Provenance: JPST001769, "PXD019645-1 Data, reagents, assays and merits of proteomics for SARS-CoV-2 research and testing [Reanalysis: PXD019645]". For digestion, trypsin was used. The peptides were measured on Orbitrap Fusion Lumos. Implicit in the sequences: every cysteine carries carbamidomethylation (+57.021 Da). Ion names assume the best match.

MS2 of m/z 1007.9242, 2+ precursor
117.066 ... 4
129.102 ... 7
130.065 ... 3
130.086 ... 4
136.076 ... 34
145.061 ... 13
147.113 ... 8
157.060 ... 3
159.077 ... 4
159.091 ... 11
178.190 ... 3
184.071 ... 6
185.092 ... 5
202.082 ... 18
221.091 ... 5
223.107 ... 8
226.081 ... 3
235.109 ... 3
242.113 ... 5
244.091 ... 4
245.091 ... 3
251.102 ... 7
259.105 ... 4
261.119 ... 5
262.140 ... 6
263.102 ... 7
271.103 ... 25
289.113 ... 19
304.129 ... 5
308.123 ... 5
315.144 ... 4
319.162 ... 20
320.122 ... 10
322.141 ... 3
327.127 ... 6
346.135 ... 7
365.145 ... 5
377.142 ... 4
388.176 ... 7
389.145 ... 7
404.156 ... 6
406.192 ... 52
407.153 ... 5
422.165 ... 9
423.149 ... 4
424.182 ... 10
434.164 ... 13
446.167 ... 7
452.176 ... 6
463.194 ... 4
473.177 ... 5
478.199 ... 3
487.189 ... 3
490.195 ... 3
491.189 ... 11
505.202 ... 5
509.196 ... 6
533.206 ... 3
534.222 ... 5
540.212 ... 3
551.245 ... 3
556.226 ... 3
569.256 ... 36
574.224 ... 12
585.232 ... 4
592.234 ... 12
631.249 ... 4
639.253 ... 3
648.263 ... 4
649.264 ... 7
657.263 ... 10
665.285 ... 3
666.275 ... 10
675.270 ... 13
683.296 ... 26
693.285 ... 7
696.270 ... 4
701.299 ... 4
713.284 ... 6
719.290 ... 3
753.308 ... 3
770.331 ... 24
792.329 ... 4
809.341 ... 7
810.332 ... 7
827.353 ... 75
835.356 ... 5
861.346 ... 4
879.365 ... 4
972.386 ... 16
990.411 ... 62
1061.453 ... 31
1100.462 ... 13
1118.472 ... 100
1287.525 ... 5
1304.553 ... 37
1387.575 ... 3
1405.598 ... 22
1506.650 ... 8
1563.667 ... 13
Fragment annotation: [(117.07, "a2"), (129.10, "y1-H2O"), (130.09, "y1-NH3"), (136.08, "imm Y"), (145.06, "b2"), (147.11, "y1"), (159.08, "GT internal"), (159.09, "imm W"), (184.07, "b3-H2O"), (202.08, "b3"), (221.09, "YG internal"), (223.11, "SY-CO internal"), (235.11, "AY internal"), (251.10, "SY internal"), (259.11, "GSN internal"), (261.12, "a4"), (262.14, "y2"), (271.10, "b4-H2O"), (289.11, "b4"), (304.13, "YGT-H2O internal"), (308.12, "GSY internal"), (315.14, "WGA internal"), (319.16, "y3"), (322.14, "YGT internal"), (365.15, "SNY internal"), (406.19, "y4"), (422.17, "YGSN internal"), (423.15, "YSGD internal"), (424.18, "a5"), (434.16, "b5-H2O"), (452.18, "b5"), (491.19, "b6-H2O"), (509.20, "b6"), (551.25, "y5-H2O"), (569.26, "y5"), (592.23, "b7-H2O"), (665.29, "y6-H2O"), (666.28, "y6-NH3"), (683.30, "y6"), (693.29, "b8-H2O"), (753.31, "y7-NH3"), (770.33, "y7"), (809.34, "y8-H2O"), (810.33, "y8-NH3"), (827.35, "y8"), (879.37, "b9-H2O"), (990.41, "y9"), (1061.45, "y10"), (1100.46, "y11-H2O"), (1118.47, "y11"), (1287.53, "y12-NH3"), (1304.55, "y12"), (1405.60, "y13"), (1506.65, "y14"), (1563.67, "y15")]
Proposed peptide: SGGSYGTTWGAYGSNYSGDK
Confidence: 0.99
Modifications: none
Theoretical neutral mass: 2013.8341 Da
Backbone bonds with an ion: 18 of 19
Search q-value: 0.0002
Order not fixed by the main ion series: S1-G2